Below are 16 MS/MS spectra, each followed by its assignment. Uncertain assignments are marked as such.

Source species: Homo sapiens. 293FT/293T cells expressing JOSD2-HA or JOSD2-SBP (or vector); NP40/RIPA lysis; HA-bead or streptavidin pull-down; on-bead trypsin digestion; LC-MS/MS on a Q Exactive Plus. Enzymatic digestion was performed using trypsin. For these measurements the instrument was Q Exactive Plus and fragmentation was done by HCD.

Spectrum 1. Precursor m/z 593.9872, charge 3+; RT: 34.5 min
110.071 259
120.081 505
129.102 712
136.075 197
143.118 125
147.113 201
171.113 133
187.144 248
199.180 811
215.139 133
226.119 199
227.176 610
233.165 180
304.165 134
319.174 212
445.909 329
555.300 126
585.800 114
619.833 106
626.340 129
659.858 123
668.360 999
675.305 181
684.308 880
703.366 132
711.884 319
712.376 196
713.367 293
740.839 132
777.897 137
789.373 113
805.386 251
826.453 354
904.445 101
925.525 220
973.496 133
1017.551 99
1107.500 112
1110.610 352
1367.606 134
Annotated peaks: 110.071 = H immonium, 199.180 = a_2, 226.119 = int. PQ, 227.176 = b_2, 319.174 = y_3, 555.300 = y_5, 619.833 = y_12++, 626.340 = y_6, 659.858 = y_13-NH3++, 668.360 = y_13++, 703.366 = y_14-NH3++, 711.884 = y_14++, 713.367 = y_7, 826.453 = y_8, 925.525 = y_9, 1110.610 = y_11
Suggested sequence: LLMSPQGQVLSAHVSGR
Assignment confidence: confident
From protein: AP-2 complex subunit mu (AP2M1, Q96CW1)
Residues: 183-199
Organism: Homo sapiens
Neutral mass: 1778.940 Da
Specificity: one end was not made by the enzyme

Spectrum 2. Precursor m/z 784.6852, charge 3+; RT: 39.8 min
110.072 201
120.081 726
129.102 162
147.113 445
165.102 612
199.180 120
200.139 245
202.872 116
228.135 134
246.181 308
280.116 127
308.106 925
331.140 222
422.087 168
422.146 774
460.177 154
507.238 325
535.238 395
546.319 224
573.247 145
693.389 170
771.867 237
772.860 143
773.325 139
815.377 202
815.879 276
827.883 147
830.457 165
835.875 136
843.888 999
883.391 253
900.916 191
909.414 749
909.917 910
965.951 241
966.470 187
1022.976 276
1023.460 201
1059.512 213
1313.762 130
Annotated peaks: 110.072 = H immonium, 120.081 = F immonium, 129.102 = y_1-H2O, 147.113 = y_1, 200.139 = int. NI-CO, 228.135 = int. NI, 246.181 = y_2, 280.116 = a_2, 308.106 = b_2, 422.146 = b_3, 507.238 = a_4, 535.238 = b_4, 546.319 = y_5, 693.389 = y_6, 771.867 = y_14++, 815.377 = y_15++, 815.879 = y_15++ isotope, 830.457 = y_7, 843.888 = y_16++, 909.414 = y_17++, 909.917 = y_17++ isotope, 965.951 = y_18++, 1022.976 = y_19++
Suggested sequence: FC(+57.02)NIMGSSN(-17.03)GVDQEHFSNVVK
Assignment confidence: possible
Lower-ranked matches: FC(+57.02)NIMGSSNGVDQ(-17.03)EHFSNVVK [unlikely]
The doubt is over which residue is modified.
Neutral mass: 2351.034 Da

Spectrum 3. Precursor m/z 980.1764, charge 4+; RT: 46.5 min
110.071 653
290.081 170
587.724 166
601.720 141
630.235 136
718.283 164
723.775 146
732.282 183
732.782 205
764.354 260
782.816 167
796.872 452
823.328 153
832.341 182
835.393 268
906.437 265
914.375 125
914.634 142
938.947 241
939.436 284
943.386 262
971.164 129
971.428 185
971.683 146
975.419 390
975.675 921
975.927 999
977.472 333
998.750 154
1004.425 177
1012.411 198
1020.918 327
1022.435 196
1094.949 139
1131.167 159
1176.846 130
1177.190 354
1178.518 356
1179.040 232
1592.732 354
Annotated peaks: 110.071 = H immonium, 290.081 = b_2, 601.720 = b_9++, 630.235 = b_10++, 732.282 = b_12++, 732.782 = b_12++ isotope, 764.354 = y_7, 796.872 = y_16++, 823.328 = b_14-H2O++, 832.341 = b_14++, 835.393 = y_8, 906.437 = y_9, 938.947 = y_18++, 975.419 = precursor-H2O++++, 975.675 = precursor-NH3++++, 975.927 = precursor-NH3++++ isotope, 977.472 = y_10, 1004.425 = b_26+++, 1020.918 = b_17++, 1131.167 = y_31+++, 1176.846 = y_32+++, 1177.190 = y_32+++ isotope, 1592.732 = y_16
Suggested sequence: EC(+57.02)VHSYC(+57.02)EHGGFVTYVDFHPSGTC(+57.02)IAAAGMDNTVK selected as M+1
Assignment confidence: probable
From protein: POC1 centriolar protein homolog A (POC1A, Q8NBT0)
Residues: 178-212
Organism: Homo sapiens
Neutral mass: 3916.676 Da (M+1 peak)

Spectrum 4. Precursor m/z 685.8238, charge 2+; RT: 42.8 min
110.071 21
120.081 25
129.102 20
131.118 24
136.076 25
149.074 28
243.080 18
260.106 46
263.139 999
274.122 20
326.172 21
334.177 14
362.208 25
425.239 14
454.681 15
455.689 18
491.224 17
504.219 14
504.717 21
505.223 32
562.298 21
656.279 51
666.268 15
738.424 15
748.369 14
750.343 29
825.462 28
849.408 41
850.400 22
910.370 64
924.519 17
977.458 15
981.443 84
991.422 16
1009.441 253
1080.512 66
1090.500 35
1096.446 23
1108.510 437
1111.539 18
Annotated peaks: 110.071 = H immonium, 120.081 = F immonium, 243.080 = b_2-NH3, 260.106 = b_2, 263.139 = y_2, 326.172 = int. PEV, 362.208 = y_3, 425.239 = int. PEVV, 455.689 = b_8++, 505.223 = b_9++, 666.268 = b_6-H2O, 910.370 = b_8, 981.443 = a_9, 991.422 = b_9-H2O, 1009.441 = b_9, 1080.512 = a_10, 1090.500 = b_10-H2O, 1108.510 = b_10, 1111.539 = y_10
Suggested sequence: MQTADHPEVVPF
Assignment confidence: likely
Neutral mass: 1369.633 Da

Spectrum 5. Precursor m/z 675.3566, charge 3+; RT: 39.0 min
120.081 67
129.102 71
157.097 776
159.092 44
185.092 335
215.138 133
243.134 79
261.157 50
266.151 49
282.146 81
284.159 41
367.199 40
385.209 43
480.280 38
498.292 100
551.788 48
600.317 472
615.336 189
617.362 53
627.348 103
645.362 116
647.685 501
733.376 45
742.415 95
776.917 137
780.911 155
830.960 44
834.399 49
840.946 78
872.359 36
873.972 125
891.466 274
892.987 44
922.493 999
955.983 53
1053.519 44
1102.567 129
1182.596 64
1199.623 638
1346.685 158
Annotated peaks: 159.092 = W immonium, 215.138 = a_2, 243.134 = b_2, 266.151 = int. PPA, 367.199 = int. PPAT, 600.317 = y_5-H2O, 733.376 = y_6, 776.917 = y_14++, 834.399 = y_7, 840.946 = y_16++, 891.466 = y_17++, 955.983 = y_18++
Suggested sequence: LETGAPRPPATVTN(+0.98)AVSWR
Assignment confidence: likely
Neutral mass: 2023.048 Da

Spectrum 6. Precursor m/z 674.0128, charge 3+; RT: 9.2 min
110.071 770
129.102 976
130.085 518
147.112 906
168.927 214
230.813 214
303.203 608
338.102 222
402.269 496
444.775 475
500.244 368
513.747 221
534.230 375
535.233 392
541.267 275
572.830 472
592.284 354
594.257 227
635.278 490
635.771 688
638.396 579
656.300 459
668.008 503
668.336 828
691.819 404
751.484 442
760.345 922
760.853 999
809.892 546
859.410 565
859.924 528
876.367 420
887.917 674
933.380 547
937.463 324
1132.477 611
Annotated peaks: 110.071 = H immonium, 129.102 = y_1-H2O, 130.085 = y_1-NH3, 147.112 = y_1, 303.203 = y_3, 402.269 = y_4, 444.775 = y_8++, 500.244 = b_4, 572.830 = y_11++, 635.278 = b_12++, 638.396 = y_6, 656.300 = b_6-H2O, 668.008 = precursor-H2O+++, 668.336 = precursor-NH3+++, 691.819 = b_13++, 751.484 = y_7, 760.345 = b_14++, 760.853 = b_14++ isotope, 809.892 = b_15++, 859.410 = b_16++, 876.367 = b_8, 887.917 = b_17++, 933.380 = b_9, 937.463 = b_18++, 1132.477 = b_11
Suggested sequence: RVEDSSSN(+0.98)GQAHIHVVGVK
Assignment confidence: confident
From protein: AT-rich interactive domain-containing protein 2 (ARID2, Q68CP9)
Residues: 582-600
Organism: Homo sapiens
Neutral mass: 2019.017 Da

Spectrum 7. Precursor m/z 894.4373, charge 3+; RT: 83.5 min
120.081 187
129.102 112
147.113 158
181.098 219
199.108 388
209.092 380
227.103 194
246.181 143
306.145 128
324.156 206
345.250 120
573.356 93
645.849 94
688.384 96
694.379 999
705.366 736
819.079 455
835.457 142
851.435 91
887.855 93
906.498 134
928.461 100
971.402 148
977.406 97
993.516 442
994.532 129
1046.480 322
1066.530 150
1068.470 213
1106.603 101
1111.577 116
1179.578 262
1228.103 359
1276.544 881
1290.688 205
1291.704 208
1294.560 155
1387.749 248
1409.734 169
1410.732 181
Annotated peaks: 120.081 = F immonium, 129.102 = y_1-H2O, 147.113 = y_1, 199.108 = a_2, 209.092 = b_2-H2O, 227.103 = b_2, 246.181 = y_2, 306.145 = b_3-H2O, 324.156 = b_3, 345.250 = y_3, 573.356 = y_5, 645.849 = y_12++, 688.384 = y_6, 694.379 = y_13++, 835.457 = y_7, 906.498 = y_8, 928.461 = y_17++, 993.516 = y_9, 1066.530 = y_19++, 1106.603 = y_10, 1179.578 = y_21++, 1228.103 = y_22++, 1276.544 = b_11-H2O, 1290.688 = y_12, 1294.560 = b_11, 1387.749 = y_13
Suggested sequence: EPPPEFEFIADPPSISAFDLDVVK with a sodium ion in place of a proton (+21.982 Da) (unlocalised)
Assignment confidence: probable
From protein: Splicing factor 3A subunit 1 (SF3A1, Q15459)
Residues: 145-168
Organism: Homo sapiens
Neutral mass: 2680.290 Da

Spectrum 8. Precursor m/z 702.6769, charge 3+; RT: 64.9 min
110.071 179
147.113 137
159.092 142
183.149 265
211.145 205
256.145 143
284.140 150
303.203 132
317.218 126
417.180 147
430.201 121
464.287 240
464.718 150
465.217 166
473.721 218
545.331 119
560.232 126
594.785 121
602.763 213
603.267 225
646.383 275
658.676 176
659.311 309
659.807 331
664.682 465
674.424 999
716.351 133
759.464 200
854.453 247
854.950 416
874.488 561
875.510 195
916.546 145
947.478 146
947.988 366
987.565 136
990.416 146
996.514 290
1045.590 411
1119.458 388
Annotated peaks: 110.071 = H immonium, 147.113 = y_1, 183.149 = a_2, 211.145 = b_2, 545.331 = y_4, 560.232 = b_9++, 646.383 = y_5, 759.464 = y_6, 874.488 = y_7, 987.565 = y_8, 990.416 = b_8, 1119.458 = b_9
Suggested sequence: IPHFGYC(+57.02)DEIDLTE(+57.02)LVK
Assignment confidence: possible
Lower-ranked matches: IPHFGYC(+57.02)DEIDLTELVK(+57.02) [unlikely]
The doubt is over which residue is modified.
Neutral mass: 2105.009 Da

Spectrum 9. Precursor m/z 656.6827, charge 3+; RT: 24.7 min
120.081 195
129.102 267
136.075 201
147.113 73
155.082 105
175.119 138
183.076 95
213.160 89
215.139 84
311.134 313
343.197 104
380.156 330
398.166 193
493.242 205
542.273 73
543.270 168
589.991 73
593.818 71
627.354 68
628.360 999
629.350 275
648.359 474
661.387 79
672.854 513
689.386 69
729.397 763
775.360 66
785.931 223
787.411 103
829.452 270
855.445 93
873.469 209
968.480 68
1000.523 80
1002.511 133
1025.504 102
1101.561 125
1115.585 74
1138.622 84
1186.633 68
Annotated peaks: 129.102 = y_1-H2O, 147.113 = y_1, 155.082 = a_2, 183.076 = b_2, 311.134 = b_3, 343.197 = int. ISAA, 380.156 = b_4-H2O, 398.166 = b_4, 493.242 = b_5-H2O, 593.818 = y_10++, 661.387 = y_5, 672.854 = y_12++, 729.397 = y_13++, 785.931 = y_14++, 829.452 = y_15++, 873.469 = y_7, 1002.511 = y_8, 1115.585 = y_9, 1186.633 = y_10
Suggested sequence: (-18.01)-EAQSLISAAIEPDKKEEK
Assignment confidence: likely
Neutral mass: 1967.026 Da

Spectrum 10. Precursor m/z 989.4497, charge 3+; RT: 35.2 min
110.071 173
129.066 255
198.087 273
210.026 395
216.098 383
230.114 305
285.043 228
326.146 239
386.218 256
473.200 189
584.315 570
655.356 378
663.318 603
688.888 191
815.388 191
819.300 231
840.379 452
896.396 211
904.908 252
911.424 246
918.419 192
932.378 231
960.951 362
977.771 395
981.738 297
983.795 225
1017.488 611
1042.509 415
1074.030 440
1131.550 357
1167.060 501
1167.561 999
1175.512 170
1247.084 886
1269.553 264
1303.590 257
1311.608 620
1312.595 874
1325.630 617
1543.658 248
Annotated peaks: 110.071 = H immonium, 129.066 = b_2, 198.087 = b_3-H2O, 216.098 = b_3, 326.146 = b_4-H2O, 386.218 = y_3, 473.200 = b_5, 584.315 = y_5, 655.356 = y_6, 663.318 = y_13++, 819.300 = b_8, 840.379 = y_16++, 932.378 = b_9, 960.951 = y_18++, 1017.488 = y_19++, 1042.509 = y_10, 1074.030 = y_20++, 1131.550 = y_21++, 1167.060 = y_22++, 1167.561 = y_22++ isotope, 1247.084 = y_23++, 1311.608 = y_24++, 1325.630 = y_13
Suggested sequence: AGSQEC(+57.02)ADILIQHGC(+57.02)PGEGC(+57.02)GLAPTPNR selected as M+1
Assignment confidence: confident
From protein: Arf-GAP with GTPase, ANK repeat and PH domain-containing protein 3 (AGAP3, Q96P47)
Residues: 829-856
Organism: Homo sapiens
Neutral mass: 2965.327 Da (M+1 peak)

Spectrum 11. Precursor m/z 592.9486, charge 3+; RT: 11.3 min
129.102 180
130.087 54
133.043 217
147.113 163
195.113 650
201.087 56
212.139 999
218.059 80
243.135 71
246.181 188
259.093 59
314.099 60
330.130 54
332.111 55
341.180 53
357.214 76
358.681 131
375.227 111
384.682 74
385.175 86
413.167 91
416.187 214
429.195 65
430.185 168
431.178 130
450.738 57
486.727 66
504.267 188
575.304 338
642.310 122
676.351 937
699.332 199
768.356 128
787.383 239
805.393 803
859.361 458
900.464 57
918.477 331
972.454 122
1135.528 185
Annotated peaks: 314.099 = b_3-H2O, 332.111 = b_3, 787.383 = b_13++, 805.393 = y_6, 859.361 = b_8, 918.477 = y_7, 972.454 = b_9, 1135.528 = b_10
Suggested sequence: DTDIVDEAIYYFKAN
Assignment confidence: likely
Neutral mass: 1775.824 Da

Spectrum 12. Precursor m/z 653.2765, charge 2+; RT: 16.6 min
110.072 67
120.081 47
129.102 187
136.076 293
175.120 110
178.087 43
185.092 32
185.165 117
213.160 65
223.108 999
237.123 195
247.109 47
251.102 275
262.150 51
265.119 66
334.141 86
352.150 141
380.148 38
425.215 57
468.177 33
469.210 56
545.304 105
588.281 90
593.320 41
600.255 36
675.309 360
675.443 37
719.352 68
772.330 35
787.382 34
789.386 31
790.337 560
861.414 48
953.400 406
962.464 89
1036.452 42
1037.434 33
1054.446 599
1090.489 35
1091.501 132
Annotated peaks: 136.076 = Y immonium, 175.120 = y_1, 223.108 = a_2, 237.123 = int. YT-CO, 247.109 = int. YT-H2O, 251.102 = b_2, 262.150 = y_2, 265.119 = int. YT, 334.141 = b_3-H2O, 352.150 = b_3, 380.148 = int. TYD, 425.215 = y_3, 588.281 = y_4, 600.255 = y_9-H2O++, 675.309 = y_5, 772.330 = y_6-H2O, 790.337 = y_6, 953.400 = y_7, 1054.446 = y_8
Suggested sequence: SYTYDSYYSR selected as M+1
Assignment confidence: confident
From protein: NK-tumor recognition protein (NKTR, P30414)
Residues: 1401-1410
Organism: Homo sapiens
Neutral mass: 1304.538 Da (M+1 peak)

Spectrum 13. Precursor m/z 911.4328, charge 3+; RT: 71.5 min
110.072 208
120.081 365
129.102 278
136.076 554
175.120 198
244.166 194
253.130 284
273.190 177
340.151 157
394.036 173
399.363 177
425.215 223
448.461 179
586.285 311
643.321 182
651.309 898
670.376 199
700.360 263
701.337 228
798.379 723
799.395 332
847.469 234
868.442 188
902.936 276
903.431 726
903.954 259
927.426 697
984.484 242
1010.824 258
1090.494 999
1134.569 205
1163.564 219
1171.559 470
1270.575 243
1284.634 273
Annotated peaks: 120.081 = F immonium, 136.076 = Y immonium, 175.120 = y_1, 425.215 = y_3, 586.285 = b_10++, 651.309 = y_5, 798.379 = y_6, 902.936 = b_15++, 903.431 = b_15++ isotope, 927.426 = y_7, 1090.494 = y_8, 1171.559 = b_10, 1270.575 = b_21-NH3++, 1284.634 = b_11
Suggested sequence: ALC(+57.02)VRPDVMELDELYEFPEYSR selected as M+1
Assignment confidence: probable
From protein: Lysine-specific histone demethylase 2 (KDM1B, Q8NB78)
Residues: 281-302
Organism: Homo sapiens
Neutral mass: 2731.277 Da (M+1 peak)

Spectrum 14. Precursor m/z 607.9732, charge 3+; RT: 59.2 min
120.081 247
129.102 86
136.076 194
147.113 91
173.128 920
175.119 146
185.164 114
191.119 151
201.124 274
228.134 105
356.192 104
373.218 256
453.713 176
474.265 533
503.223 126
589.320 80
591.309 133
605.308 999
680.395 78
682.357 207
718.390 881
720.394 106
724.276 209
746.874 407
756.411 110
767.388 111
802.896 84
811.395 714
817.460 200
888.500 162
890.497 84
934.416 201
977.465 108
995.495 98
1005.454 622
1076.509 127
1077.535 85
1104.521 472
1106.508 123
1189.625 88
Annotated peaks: 173.128 = a_2, 175.119 = y_1, 201.124 = b_2, 356.192 = y_3-NH3, 373.218 = y_3, 474.265 = y_4, 605.308 = y_5, 682.357 = y_13++, 718.390 = y_6, 724.276 = b_7, 746.874 = y_14++, 802.896 = y_15-NH3++, 811.395 = y_15++, 817.460 = y_7, 888.500 = y_8, 934.416 = b_9, 1005.454 = b_10, 1104.521 = b_11
Suggested sequence: SLEEGEGPIAVIMTPTR with a sodium ion in place of a proton (+21.982 Da) (unlocalised)
Assignment confidence: probable
From protein: Probable ATP-dependent RNA helicase DDX46 (DDX46, Q7L014)
Residues: 439-455
Organism: Homo sapiens
Neutral mass: 1820.898 Da

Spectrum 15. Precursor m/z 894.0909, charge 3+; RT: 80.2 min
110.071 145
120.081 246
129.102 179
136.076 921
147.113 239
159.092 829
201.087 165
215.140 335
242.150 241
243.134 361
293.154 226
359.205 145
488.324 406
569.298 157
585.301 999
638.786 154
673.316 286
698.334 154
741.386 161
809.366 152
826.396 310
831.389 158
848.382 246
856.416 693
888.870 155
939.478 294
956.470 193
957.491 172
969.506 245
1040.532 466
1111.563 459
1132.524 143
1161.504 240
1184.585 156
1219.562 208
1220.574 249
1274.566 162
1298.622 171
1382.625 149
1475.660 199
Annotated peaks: 120.081 = F immonium, 129.102 = y_1-H2O, 136.076 = Y immonium, 147.113 = y_1, 159.092 = W immonium, 215.140 = int. TL, 242.150 = int. LQ, 243.134 = int. LE, 569.298 = y_5, 698.334 = y_6, 809.366 = y_7-NH3, 826.396 = y_7, 848.382 = b_8, 939.478 = y_8, 1040.532 = y_9, 1111.563 = y_10, 1219.562 = b_11, 1220.574 = b_11 isotope, 1382.625 = b_12
Suggested sequence: MSDQSSLVLEEYWATLQESTFSK selected as M+1
Assignment confidence: probable
From protein: E3 ISG15--protein ligase HERC5 (HERC5, Q9UII4)
Residues: 519-541
Organism: Homo sapiens
Neutral mass: 2679.251 Da (M+1 peak)

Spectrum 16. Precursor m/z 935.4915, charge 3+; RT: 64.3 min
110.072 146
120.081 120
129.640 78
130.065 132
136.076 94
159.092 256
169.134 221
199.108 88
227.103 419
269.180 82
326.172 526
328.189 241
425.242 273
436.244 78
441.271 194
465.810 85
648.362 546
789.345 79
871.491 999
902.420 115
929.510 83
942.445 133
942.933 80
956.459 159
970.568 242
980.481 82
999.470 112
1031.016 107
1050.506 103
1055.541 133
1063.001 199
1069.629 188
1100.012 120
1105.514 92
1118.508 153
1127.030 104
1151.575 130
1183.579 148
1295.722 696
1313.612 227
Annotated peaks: 199.108 = int. EP-CO, 227.103 = int. EP, 326.172 = int. EPV, 328.189 = int. EVV, 425.242 = int. VPEV, 436.244 = y_8++, 648.362 = y_12++, 871.491 = y_8, 956.459 = b_10, 970.568 = y_9, 1055.541 = b_11, 1069.629 = y_10, 1295.722 = y_12, 1313.612 = b_13
Suggested sequence: AALLGNEDTAVEEPVPEVVPVQVETAK
Assignment confidence: probable
From protein: Bromodomain-containing protein 9 (BRD9, Q9H8M2)
Residues: 241-267
Organism: Homo sapiens
Neutral mass: 2803.453 Da
Specificity: one end was not made by the enzyme